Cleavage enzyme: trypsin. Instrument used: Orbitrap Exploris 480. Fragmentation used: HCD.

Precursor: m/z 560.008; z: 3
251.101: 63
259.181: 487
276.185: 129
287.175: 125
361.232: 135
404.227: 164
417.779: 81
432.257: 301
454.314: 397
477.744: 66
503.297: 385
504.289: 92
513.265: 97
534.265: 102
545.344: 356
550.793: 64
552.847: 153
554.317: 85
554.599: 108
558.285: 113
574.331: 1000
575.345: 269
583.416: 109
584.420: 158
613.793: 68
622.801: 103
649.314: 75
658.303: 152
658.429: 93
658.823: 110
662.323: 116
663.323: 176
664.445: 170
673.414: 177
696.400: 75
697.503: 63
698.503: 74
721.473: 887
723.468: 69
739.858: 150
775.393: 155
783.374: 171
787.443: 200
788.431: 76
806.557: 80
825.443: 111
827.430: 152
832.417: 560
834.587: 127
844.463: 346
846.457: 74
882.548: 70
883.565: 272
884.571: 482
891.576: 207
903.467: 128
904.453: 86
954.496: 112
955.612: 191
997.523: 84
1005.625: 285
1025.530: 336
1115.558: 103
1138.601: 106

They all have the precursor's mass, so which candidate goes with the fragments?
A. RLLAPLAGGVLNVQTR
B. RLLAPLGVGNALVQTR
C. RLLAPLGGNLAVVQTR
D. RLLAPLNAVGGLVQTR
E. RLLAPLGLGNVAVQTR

Answer: E

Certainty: very strong
Peak labels: [(276.185, "b5(2+)"), (404.227, "y3"), (417.779, "b8(2+)"), (454.314, "b4"), (503.297, "y4"), (552.847, "b11(2+)"), (574.331, "y5"), (664.445, "b6"), (696.400, "y14-NH3(2+)"), (721.473, "b7"), (787.443, "y7"), (827.430, "y8-NH3"), (844.463, "y8"), (891.576, "b9"), (1005.625, "b10")]